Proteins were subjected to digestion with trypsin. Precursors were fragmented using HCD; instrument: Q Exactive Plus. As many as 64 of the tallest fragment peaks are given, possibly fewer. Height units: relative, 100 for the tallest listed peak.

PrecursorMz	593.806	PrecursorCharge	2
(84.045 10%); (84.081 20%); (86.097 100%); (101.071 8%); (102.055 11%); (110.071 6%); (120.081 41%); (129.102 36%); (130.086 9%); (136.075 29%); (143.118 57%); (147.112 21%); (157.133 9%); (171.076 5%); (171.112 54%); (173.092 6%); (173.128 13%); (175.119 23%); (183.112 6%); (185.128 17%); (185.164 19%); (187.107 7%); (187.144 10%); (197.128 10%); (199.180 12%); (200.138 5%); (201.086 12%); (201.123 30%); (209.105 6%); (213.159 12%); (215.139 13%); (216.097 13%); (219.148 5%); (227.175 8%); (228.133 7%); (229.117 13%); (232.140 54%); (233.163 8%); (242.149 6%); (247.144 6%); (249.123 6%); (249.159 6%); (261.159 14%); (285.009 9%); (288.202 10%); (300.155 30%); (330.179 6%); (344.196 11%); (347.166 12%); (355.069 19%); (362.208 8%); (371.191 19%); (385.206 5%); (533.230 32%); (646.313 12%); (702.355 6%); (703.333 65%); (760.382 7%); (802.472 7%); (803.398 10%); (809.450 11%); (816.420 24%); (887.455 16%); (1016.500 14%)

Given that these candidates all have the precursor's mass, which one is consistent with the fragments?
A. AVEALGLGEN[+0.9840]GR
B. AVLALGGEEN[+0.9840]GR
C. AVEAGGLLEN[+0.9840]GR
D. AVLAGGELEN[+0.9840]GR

A fits best. Series b and y, matched ions: 12 for A, 5 for B, 9 for C and 5 for D.

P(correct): 0.99
Fragment assignments: 84.045 -> immonium E-H2O, 86.097 -> immonium L/I, 102.055 -> immonium E, 143.118 -> a2, 157.133 -> internal-AL-CO, 171.112 -> b2, 173.092 -> internal-EA-CO, 175.119 -> y1, 185.128 -> internal-AL, 201.086 -> internal-EA, 201.123 -> internal-VE-CO, 228.133 -> internal-GLG, 229.117 -> internal-VE, 232.140 -> y2, 242.149 -> internal-ALG, 300.155 -> b3, 347.166 -> y3, 371.191 -> b4, 533.230 -> y5, 646.313 -> y6, 703.333 -> y7, 816.420 -> y8, 887.455 -> y9, 1016.500 -> y10